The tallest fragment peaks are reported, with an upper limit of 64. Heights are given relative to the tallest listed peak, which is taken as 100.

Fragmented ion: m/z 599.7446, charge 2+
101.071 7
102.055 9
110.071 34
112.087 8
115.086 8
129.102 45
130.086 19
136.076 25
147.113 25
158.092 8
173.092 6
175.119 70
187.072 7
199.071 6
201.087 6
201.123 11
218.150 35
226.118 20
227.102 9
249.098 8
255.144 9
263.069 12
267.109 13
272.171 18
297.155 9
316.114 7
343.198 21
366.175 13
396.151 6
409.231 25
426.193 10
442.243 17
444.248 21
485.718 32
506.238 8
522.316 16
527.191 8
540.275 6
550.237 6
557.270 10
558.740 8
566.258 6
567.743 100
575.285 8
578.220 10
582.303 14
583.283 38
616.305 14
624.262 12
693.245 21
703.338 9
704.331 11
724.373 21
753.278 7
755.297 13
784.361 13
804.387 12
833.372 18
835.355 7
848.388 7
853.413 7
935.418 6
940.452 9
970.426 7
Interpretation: (fo)-RDYDDM(ox)SPR
Confidence: 60%
Measured neutral mass: 1197.475 Da
What each peak is:
112.087,imm. R-NH3
136.076,imm. Y
158.092,y1-NH3
175.119,y1
255.144,y2-NH3
272.171,y2
442.243,y4-CH4SO
506.238,y4
557.270,y5-CH4SO
567.743,precursor-CH4SO(2+)
578.220,b4
693.245,b5
835.355,y7-CH4SO

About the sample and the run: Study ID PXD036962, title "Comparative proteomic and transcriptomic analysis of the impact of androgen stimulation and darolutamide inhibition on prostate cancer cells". organism=Homo sapiens. Experimental condition: strain: VCaP; material: prostate cancer cell line. Digest: trypsin. Fragment spectra were generated by HCD and measured on Q Exactive Plus.